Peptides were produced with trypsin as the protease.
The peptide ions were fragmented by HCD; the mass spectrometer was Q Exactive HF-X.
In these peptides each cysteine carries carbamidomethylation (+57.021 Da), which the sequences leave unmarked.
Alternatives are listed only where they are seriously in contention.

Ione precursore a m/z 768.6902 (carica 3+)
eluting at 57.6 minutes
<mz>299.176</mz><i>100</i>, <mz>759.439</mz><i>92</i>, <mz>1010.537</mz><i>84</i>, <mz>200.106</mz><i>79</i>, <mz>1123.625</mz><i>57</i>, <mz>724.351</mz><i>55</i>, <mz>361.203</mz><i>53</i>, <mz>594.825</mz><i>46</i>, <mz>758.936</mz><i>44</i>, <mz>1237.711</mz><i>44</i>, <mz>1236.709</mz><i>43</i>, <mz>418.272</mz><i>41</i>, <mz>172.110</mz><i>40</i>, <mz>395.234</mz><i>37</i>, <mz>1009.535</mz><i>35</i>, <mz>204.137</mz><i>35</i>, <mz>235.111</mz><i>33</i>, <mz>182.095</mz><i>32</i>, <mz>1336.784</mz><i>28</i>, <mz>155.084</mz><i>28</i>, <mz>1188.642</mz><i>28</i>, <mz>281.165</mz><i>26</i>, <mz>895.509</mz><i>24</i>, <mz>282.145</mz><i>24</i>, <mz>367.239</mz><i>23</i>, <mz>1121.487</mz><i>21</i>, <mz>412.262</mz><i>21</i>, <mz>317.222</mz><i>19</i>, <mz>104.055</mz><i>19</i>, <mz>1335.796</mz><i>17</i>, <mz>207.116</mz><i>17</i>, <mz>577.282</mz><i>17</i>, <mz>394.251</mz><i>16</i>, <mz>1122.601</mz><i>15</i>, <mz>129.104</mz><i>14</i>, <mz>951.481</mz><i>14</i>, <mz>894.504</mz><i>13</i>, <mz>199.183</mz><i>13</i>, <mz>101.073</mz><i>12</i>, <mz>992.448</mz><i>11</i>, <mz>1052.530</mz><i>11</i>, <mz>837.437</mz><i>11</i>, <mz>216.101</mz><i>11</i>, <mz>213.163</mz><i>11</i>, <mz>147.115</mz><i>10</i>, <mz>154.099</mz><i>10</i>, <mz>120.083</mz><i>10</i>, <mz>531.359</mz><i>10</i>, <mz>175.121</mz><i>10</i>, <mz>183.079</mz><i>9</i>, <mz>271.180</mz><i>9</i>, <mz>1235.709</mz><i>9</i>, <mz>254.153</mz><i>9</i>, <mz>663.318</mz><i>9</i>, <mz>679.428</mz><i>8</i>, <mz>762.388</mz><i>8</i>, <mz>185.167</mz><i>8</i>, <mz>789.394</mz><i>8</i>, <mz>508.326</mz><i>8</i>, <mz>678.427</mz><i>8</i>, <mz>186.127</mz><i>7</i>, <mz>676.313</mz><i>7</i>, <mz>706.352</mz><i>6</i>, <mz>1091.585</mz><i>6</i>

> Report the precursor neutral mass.
2303.049 Da, from (m/z − 1.00728) × 3.

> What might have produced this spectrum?
#1 KANGYEVDDEMTNIFTDWR - almost certain, 99%

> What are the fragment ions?
y1 175.121
y2 361.203
y4 577.282
y5 724.351
y6 837.437
y7 951.481
y8 1052.530
b6 663.318
b7 762.388
b9 992.448
b10 1121.487
immonium M 104.055
immonium F 120.083